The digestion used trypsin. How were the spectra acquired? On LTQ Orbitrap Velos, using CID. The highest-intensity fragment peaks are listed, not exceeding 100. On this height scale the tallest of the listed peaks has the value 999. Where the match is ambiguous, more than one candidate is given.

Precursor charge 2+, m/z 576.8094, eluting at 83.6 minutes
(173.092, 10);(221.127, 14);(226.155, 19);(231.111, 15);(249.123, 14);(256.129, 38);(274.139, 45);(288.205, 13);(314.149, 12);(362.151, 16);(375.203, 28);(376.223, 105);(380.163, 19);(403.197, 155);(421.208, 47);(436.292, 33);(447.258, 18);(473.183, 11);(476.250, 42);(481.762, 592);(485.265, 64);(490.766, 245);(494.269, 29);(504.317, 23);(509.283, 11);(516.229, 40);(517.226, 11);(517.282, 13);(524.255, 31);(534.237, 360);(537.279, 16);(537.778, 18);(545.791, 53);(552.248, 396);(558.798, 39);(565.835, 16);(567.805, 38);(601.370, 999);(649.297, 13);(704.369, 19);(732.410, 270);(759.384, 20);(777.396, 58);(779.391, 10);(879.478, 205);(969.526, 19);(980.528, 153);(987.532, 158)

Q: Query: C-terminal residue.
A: Phenylalanine [F].

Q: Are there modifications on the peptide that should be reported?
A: No, nothing to report.

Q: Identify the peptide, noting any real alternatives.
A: TATFMPKPLF
How sure: 99%

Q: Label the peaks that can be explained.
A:
173.092: b2
221.127: int(TF-CO)
226.155: int(PK)
231.111: int(TF-H2O)
249.123: int(TF)
256.129: b3-H2O
274.139: b3
362.151: int(TFM-H2O)
376.223: y3
380.163: int(TFM)
403.197: b4-H2O
421.208: b4
436.292: int(PKPL)
481.762: y8-H2O++
485.265: b9-H2O++
490.766: y8++
494.269: b9++
504.317: y4
517.282: y9-H2O++
524.255: a5
534.237: b5-H2O
552.248: b5
567.805: parent-H2O++
601.370: y5
649.297: b6
732.410: y6
759.384: b7-H2O
777.396: b7
879.478: y7
969.526: b9-H2O
980.528: y8
987.532: b9